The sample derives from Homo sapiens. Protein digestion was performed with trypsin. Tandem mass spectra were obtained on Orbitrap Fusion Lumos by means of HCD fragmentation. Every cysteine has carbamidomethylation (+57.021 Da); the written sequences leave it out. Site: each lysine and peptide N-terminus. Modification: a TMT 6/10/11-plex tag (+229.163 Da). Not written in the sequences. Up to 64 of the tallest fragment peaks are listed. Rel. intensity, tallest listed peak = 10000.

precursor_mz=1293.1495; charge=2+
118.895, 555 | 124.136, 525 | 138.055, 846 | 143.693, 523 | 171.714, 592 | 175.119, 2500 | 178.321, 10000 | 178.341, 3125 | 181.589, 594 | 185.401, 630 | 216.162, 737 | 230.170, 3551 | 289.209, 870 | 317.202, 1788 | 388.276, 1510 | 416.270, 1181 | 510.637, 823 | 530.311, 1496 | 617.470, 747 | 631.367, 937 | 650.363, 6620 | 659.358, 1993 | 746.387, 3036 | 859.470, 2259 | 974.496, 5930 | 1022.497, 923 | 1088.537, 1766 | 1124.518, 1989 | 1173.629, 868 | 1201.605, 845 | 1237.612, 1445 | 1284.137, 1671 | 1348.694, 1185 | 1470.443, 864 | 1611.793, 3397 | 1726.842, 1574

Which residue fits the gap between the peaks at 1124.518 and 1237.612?
gap=113.094; residue=leucine or isoleucine (L/I); residue mass=113.084

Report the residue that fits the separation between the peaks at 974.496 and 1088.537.
The residue mass of asparagine (N) is 114.043, which matches the gap of 114.041.

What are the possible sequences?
{"SVNESLN[Deamidated]NLFITEEDYQALR": 0.99}

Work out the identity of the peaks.
m/z 175.119: y1
m/z 230.170: whole tag
m/z 289.209: a1
m/z 317.202: b1
m/z 388.276: a2
m/z 416.270: b2
m/z 530.311: b3
m/z 650.363: y5
m/z 659.358: b4
m/z 746.387: b5
m/z 859.470: b6
m/z 974.496: b7
m/z 1088.537: b8
m/z 1124.518: y9
m/z 1237.612: y10
m/z 1284.137: precursor-H2O++
m/z 1348.694: b10
m/z 1611.793: y13
m/z 1726.842: y14

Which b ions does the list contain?
b1, b2, b3, b4, b5, b6, b7, b8 and b10.

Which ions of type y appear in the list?
y1, y5, y9, y10, y13 and y14.

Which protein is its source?
Clathrin heavy chain 1 (CLTC, Q00610), residues 1462 to 1481.